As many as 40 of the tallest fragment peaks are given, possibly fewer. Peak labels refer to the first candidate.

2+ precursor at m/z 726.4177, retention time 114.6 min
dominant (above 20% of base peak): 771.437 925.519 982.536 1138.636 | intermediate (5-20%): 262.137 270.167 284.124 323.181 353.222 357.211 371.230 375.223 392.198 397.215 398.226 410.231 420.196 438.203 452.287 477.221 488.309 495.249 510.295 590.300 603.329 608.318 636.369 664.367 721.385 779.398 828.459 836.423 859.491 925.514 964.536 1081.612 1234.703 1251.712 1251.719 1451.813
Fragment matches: y2 = 262.137, b4-H2O = 353.222, y3-H2O = 357.211, b4 = 371.230, y3 = 375.223, int(PGPAD) = 438.203, b5-H2O = 452.287, y4 = 488.309, int(PADLI) = 510.295, y5 = 603.329, y7 = 771.437, y8 = 828.459, y9 = 925.514, b11 = 964.536, y10 = 982.536, y11 = 1081.612, y12 = 1138.636, y13-NH3 = 1234.703, y13 = 1251.712, precursor = 1451.813
Shortlist:
1. TVLGVGPGPADLIDK (0.99)
Mods: none
Mass error: +12.2 ppm
Intensity explained: 63%
Backbone bonds with an ion: 11 of 14
Protein: Peptidyl-tRNA hydrolase 2, mitochondrial (ptrh2.L, A0A1L8HFU3)
Species: Xenopus laevis
Observed mass: 1450.821 Da
Residues whose order the peaks leave open: T1-V2, P9-A10, D14-K15

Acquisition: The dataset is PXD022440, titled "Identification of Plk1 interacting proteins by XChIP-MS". The material is from Xenopus laevis. Experimental condition: material: chromatin immunoprecipitate from sperm nuclei replicated in egg extract; extract: formaldehyde cross-linked chromatin immunoprecipitation, in-gel tryptic digest. The proteins had been digested by trypsin. Acquisition instrument: TripleTOF 4600.